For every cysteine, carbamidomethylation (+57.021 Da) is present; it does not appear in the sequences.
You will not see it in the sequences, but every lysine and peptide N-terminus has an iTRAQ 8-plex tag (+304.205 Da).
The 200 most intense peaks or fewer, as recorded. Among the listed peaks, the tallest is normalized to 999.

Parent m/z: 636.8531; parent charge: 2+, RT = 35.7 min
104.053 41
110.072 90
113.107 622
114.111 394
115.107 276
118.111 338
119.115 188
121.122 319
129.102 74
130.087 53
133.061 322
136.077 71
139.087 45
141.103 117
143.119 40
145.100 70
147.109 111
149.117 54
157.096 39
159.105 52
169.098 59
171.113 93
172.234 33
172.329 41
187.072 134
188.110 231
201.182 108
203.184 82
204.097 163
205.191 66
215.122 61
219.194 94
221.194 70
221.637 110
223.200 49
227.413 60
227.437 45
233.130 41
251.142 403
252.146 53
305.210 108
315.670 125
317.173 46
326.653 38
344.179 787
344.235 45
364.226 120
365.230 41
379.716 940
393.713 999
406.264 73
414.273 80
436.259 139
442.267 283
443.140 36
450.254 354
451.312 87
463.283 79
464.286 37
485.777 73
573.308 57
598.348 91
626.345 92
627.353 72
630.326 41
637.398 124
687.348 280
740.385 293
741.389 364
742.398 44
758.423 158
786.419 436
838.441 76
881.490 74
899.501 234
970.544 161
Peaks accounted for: 393.713 [b5 2+]; 113.107 [tag reporter]; 786.419 [b5]; 114.111 [tag reporter]; 450.254 [b6 2+]; 118.111 [tag reporter]; 133.061 [y1]; 121.122 [tag reporter]; 442.267 [b1]; 687.348 [b4]; 115.107 [tag reporter]; 899.501 [b6]; 119.115 [tag reporter]; 204.097 [y2]; 970.544 [b7]; 758.423 [a5]; 187.072 [y2-NH3]; 305.210 [tag ion]; 626.345 [y7-NH3]; 110.072 [imm H]; 414.273 [a1]; 881.490 [b6-H2O]; 485.777 [b7 2+]; 627.353 [y7-NH3 13C]; 573.308 [b2]; 630.326 [b3]; 104.053 [imm M]
Candidate: HMGGVLAVAN 99%
PTMs: only the fixed ones
Monoisotopic mass: 1271.6963 Da
Mass error: -3.6 ppm
Explained intensity: 52%
Cleavage: one end was not made by the enzyme
Order not shown by the fragments: none

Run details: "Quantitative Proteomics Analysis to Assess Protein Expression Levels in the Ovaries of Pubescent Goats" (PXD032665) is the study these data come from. Species of origin: Capra hircus. Conditions of this sample: strain: Anhui white goat; material: ovary; itraq mix: prepubertal and pubertal ovaries. The peptides come from proteins digested with trypsin. MS instrument: Q Exactive HF.